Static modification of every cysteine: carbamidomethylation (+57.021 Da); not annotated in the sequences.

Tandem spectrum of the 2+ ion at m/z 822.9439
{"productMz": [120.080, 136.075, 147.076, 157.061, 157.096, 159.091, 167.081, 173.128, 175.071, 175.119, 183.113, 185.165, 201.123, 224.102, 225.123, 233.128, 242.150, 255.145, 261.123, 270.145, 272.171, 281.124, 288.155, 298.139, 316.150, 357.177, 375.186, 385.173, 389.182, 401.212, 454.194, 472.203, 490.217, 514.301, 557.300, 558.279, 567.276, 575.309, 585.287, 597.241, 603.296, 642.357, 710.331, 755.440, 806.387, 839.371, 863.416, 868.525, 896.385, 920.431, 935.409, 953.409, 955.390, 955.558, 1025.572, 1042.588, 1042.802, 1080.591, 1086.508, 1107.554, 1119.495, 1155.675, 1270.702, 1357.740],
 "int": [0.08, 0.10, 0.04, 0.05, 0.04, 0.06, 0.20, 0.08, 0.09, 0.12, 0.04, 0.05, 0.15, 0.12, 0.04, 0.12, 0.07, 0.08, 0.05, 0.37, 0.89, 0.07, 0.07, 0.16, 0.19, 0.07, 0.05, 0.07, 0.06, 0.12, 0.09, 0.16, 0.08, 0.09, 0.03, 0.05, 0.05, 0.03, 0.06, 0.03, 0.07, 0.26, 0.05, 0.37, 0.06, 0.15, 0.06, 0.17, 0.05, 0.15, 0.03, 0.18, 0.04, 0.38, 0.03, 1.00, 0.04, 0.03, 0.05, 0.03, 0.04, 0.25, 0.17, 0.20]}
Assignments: 175.12 is y1 +R, 272.17 is y2 +P, 401.21 is y3 +E, 514.30 is y4 +I, 642.36 is y5 +Q, 755.44 is y6 +L, 868.53 is y7 +L, 955.56 is y8 +S, 1042.59 is y9 +S, 1155.68 is y10 +I, 1270.70 is y11 +D, 1357.74 is y12 +S, 175.07 is b2 +SS, 288.16 is b3 +L, 375.19 is b4 +S, 490.22 is b5 +D, 603.30 is b6 +I, 255.15 is y2-NH3, 1025.57 is y9-NH3, 157.06 is b2-H2O, 270.15 is b3-H2O, 357.18 is b4-H2O, 472.20 is b5-H2O, 585.29 is b6-H2O, 147.08 is a2, 173.13 is int. SL-CO, 183.11 is int. SL-H2O, 201.12 is int. SL, 242.15 is int. LQ, 298.14 is int. LSD-H2O, 316.15 is int. LSD
Peptide candidates:
* SSLSDISSLLQIEPR - firm
Elemental formula: C70H121N19O26 | Monoisotopic mass: 1643.8730 Da | Backbone bonds with an ion: 13 of 14 | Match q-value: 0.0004 | Neutral mass: 1643.873 Da

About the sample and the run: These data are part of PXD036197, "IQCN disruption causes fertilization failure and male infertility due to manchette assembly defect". The specimen is from Mus musculus. Sample details: strain: C57BL/6J; material: testis; time: 8 weeks of age; extract: calmodulin immunoprecipitation eluate. Proteins were digested with trypsin. MS instrument: Q Exactive HF. Fragment peaks have been charge-reduced to 1+ wherever their charge could be determined.